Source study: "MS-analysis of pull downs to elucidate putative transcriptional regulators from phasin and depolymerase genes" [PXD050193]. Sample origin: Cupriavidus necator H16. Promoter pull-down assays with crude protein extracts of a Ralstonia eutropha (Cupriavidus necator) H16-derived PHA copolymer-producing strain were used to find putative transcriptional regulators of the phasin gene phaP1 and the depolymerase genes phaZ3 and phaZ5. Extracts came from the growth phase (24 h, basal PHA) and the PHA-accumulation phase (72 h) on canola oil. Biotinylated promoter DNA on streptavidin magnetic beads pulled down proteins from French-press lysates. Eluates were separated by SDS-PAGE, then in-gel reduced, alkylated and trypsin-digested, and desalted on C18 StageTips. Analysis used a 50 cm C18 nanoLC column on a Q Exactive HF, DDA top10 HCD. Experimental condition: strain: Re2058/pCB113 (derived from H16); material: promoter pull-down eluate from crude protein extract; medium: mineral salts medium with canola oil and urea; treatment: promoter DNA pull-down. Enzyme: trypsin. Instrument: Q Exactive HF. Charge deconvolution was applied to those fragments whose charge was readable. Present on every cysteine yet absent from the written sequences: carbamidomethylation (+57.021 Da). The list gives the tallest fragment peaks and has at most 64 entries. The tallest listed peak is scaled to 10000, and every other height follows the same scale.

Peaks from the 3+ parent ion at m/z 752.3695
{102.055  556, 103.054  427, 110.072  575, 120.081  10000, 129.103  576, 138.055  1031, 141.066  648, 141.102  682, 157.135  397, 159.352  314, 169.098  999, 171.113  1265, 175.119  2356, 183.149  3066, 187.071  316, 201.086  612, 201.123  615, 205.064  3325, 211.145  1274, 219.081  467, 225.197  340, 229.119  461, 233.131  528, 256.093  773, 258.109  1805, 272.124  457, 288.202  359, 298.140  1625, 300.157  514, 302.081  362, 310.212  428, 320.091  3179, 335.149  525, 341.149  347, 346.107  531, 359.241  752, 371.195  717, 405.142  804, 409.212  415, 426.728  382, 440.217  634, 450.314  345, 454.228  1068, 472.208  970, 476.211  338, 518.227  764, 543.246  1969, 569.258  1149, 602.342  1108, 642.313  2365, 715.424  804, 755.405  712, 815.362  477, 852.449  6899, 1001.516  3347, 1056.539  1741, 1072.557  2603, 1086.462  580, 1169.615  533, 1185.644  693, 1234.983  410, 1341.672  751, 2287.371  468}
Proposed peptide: IGEAM[+15.9949]PAEVGDIGFPIVAHCR, 0.99
Modifications: oxidation on M5
Molecular formula: C98H155N27O30S2
Calculated mass: 2254.0875 Da
Precursor error: -0.3 ppm
Intensity explained: 66%
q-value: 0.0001
Protein's organism: Cupriavidus necator
Order not fixed by the main ion series: I1-G2, P6-E8, G10-D11, G13-F14
Ions assigned: immonium E (102.06) | immonium H (110.07) | immonium F (120.08) | internal PA-CO (141.10) | internal PA (169.10) | b2 (171.11) | y1 (175.12) | internal PI-CO (183.15) | internal GE (187.07) | internal EA (201.09) | internal EV-CO (201.12) | internal PI (211.15) | internal AM[+15.9949] (219.08) | internal EV (229.12) | internal GEA (258.11) | y4++ (272.12) | internal PAE (298.14) | b3 (300.16) | internal PIV (310.21) | y2 (335.15) | b4 (371.20) | internal GEAM[+15.9949] (405.14) | y7++ (426.73) | b5-CH4SO (454.23) | y3 (472.21) | b5 (518.23) | y4 (543.25) | internal PAEVGD (569.26) | y5 (642.31) | y6 (755.41) | b8 (815.36) | y7 (852.45) | y9 (1056.54) | y10 (1169.62) | y12 (1341.67)